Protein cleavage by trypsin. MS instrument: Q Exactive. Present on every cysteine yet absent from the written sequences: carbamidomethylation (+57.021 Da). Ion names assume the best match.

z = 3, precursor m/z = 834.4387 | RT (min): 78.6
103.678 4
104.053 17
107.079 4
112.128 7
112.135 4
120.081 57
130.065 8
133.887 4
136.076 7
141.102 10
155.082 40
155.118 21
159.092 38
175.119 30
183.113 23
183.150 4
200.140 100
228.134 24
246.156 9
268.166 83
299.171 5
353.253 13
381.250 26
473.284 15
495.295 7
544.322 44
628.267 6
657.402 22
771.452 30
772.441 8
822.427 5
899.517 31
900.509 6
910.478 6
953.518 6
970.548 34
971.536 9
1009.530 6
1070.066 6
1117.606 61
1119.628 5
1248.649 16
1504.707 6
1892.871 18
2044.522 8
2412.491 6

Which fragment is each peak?
ion	m/z
y1	175.119
y2	246.156
y4	473.284
y5	544.322
y6	657.402
y7	771.452
y8	899.517
y9	970.548
y10	1117.606
y11	1248.649
b2	228.134
b5	495.295
y9-NH3	953.518
a2	200.140
int. PG	155.082
int. IPG	268.166
int. NIA	299.171
int. IPGL	381.250
imm. M	104.053
imm. F	120.081
imm. W	159.092

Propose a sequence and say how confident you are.
NIPGLLPSSSTWMFAQNIANLAR
Posterior probability: 99%
Not ruled out: n/a

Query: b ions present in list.
b2 and b5.

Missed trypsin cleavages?
None.

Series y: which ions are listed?
y1, y2, y4, y5, y6, y7, y8, y9, y10 and y11.

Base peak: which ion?
m/z 200.140 is due to a2, that is, the first 2 residues (NI), charge 1+, minus CO.